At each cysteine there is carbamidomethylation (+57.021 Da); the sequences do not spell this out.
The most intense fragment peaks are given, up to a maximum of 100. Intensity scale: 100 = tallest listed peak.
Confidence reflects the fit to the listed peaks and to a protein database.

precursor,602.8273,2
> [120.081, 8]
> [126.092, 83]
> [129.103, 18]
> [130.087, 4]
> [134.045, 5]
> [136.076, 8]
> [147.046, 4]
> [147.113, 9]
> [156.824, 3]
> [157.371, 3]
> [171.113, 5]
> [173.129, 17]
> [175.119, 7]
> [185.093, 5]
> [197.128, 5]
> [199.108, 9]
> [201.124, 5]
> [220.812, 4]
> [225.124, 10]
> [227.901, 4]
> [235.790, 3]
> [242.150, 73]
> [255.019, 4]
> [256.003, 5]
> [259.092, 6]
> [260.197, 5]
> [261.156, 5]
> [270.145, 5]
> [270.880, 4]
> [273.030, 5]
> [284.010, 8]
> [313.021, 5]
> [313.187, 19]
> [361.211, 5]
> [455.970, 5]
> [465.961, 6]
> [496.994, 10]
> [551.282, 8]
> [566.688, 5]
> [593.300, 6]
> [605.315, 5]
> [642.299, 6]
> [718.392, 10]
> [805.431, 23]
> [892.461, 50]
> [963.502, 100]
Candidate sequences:
* (ac)-AKASSLSEELK, very high, 98%
Mods: acetylation on the N-terminus
Formula: C51H89N13O20
Monoisotopic mass: 1203.6347 Da
Precursor error: +4.4 ppm
Matched intensity: 59%
Backbone bonds with an ion: 7 of 10
Protein: Kinetochore-associated protein DSN1 homolog (DSN1, Q9H410)
Protein's organism: Homo sapiens
Observed mass: 1203.640 Da
Interpreted peaks: [(147.113, "y1"), (260.197, "y2"), (605.315, "y5"), (718.392, "y6"), (805.431, "y7"), (892.461, "y8"), (963.502, "y9"), (242.150, "b2"), (313.187, "b3"), (129.103, "y1-H2O"), (130.087, "y1-NH3"), (225.124, "b2-NH3"), (173.129, "int SL-CO"), (201.124, "int SL"), (259.092, "int EE")]

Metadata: organism=Homo sapiens. The enzyme used for digestion was trypsin. Ions fragmented via HCD.